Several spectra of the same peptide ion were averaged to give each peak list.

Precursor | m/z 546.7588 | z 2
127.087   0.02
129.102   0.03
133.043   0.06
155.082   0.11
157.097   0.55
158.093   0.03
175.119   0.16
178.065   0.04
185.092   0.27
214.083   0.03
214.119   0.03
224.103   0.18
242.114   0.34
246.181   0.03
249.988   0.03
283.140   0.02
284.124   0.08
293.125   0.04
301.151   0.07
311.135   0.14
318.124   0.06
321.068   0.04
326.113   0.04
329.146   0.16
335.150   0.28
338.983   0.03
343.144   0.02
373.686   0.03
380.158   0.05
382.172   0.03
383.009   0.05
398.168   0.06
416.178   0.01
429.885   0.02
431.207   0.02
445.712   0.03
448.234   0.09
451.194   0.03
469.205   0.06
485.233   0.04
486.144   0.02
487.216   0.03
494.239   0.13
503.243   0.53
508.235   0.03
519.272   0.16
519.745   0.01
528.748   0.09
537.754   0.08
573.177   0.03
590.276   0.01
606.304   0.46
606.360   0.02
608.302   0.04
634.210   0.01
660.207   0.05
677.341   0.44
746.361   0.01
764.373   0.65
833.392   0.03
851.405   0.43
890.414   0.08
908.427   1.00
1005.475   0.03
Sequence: SPGSSASAIC(cam)R
Probability: 0.99
Chemical formula: C42H73N15O17S
Organism: Homo sapiens
Ions assigned:
127.09  PG-CO internal
133.04  immonium C(cam)
155.08  PG internal
157.10  a2
158.09  y1-NH3
175.12  y1
185.09  b2
214.12  a3
224.10  b3-H2O
242.11  b3
301.15  a4
311.14  b4-H2O
318.12  y2-NH3
329.15  b4
335.15  y2
373.69  y7-H2O++
398.17  b5-H2O
416.18  b5
431.21  y3-NH3
445.71  y9-H2O++
448.23  y3
469.21  b6-H2O
487.22  b6
494.24  y10-H2O++
503.24  y10++
519.27  y4
537.75  precursor-H2O++
606.30  y5
677.34  y6
746.36  y7-H2O
764.37  y7
833.39  y8-H2O
851.41  y8
890.41  y9-H2O
908.43  y9
1005.48  y10

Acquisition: The sample comes from Homo sapiens. Fragmentation technique: HCD.